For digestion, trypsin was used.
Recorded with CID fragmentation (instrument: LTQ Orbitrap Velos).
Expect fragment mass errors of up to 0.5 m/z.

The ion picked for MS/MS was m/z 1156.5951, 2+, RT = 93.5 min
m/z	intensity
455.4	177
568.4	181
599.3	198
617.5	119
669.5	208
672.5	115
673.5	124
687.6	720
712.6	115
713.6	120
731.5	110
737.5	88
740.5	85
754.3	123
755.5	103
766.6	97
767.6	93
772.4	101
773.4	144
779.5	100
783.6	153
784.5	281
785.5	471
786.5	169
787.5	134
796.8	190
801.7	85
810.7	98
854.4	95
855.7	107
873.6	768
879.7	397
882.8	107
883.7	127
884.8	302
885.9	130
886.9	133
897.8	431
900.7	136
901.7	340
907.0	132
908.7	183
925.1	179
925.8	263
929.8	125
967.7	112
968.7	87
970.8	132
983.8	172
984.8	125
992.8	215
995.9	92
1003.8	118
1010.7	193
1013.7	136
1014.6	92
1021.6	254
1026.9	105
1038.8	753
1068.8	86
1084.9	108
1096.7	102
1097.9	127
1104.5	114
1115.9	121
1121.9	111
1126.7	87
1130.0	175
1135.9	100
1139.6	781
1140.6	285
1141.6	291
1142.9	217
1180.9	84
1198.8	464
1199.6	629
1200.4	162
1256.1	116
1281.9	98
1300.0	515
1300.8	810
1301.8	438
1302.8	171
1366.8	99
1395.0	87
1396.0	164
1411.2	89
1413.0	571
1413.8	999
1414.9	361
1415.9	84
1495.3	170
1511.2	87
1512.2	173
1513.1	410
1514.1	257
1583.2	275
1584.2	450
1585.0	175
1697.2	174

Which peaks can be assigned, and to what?
m/z 785.5: y7
m/z 884.8: y8 +V
m/z 983.8: y9 +V
m/z 1084.9: y10 +T
m/z 1198.8: y12 +GG
m/z 1300.0: y13 +T
m/z 1413.0: y14 +L
m/z 1512.2: y15 +V
m/z 1583.2: y16 +A
m/z 1026.9: y20²⁺
m/z 617.5: b5
m/z 801.7: b7 +IA
m/z 900.7: b8 +V
m/z 1013.7: b9 +L
m/z 1180.9: y12-H2O
m/z 1281.9: y13-H2O
m/z 1395.0: y14-H2O
m/z 1396.0: y14-NH3
m/z 712.6: b6-H2O
m/z 713.6: b6-NH3
m/z 783.6: b7-H2O
m/z 784.5: b7-NH3
m/z 882.8: b8-H2O
m/z 883.7: b8-NH3
m/z 995.9: b9-H2O
m/z 1096.7: b10-H2O
m/z 1097.9: b10-NH3
m/z 786.5: y7 M+1
m/z 885.9: y8 M+1
m/z 984.8: y9 M+1
m/z 1014.6: b9 M+1

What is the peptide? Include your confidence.
EMLQDIAVLTGGTVVSEDLGHK
Assignment confidence: 99%
Runners-up: none

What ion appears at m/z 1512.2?
The signal at m/z 1512.2 is annotated y15: the last 15 residues (VLTGGTVVSEDLGHK), charge 1+.

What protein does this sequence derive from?
Chaperonin GroEL 1 (groEL1, Q1D3Y5), residues 287 to 308.

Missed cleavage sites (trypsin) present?
No.